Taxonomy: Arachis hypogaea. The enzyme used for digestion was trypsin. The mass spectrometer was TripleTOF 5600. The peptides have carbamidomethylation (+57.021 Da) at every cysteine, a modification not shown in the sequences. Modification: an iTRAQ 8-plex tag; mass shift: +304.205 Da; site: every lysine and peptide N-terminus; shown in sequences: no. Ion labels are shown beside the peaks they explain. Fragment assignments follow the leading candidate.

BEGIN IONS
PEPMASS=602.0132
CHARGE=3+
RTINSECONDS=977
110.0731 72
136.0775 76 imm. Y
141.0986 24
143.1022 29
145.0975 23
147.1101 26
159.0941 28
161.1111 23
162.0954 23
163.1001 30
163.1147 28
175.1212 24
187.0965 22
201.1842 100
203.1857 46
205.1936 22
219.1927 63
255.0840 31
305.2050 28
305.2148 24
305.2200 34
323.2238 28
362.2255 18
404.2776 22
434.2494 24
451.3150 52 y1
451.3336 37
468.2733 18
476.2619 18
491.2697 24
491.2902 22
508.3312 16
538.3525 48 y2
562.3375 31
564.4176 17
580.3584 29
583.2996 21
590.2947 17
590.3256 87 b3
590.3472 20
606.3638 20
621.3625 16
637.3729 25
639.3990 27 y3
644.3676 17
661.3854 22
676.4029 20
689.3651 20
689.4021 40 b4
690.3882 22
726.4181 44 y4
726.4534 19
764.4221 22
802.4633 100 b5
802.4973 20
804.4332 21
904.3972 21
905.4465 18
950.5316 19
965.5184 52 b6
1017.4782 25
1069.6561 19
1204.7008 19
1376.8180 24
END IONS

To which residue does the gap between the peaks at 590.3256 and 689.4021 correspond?
Delta = 99.0765; match: valine (V) (residue mass 99.0684).

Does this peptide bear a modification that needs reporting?
No reportable modification.

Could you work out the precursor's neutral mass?
Computed: 1803.018 Da. Method: (m/z − 1.00728) × 3.

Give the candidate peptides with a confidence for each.
* GNNVLYISTSK 0.99

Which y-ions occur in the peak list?
y1, y2, y3 and y4.

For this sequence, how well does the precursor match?
Error -9.6 ppm vs. calculated m/z 602.0190.

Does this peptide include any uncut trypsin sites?
Missed sites: 0.

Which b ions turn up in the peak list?
b3, b4, b5 and b6.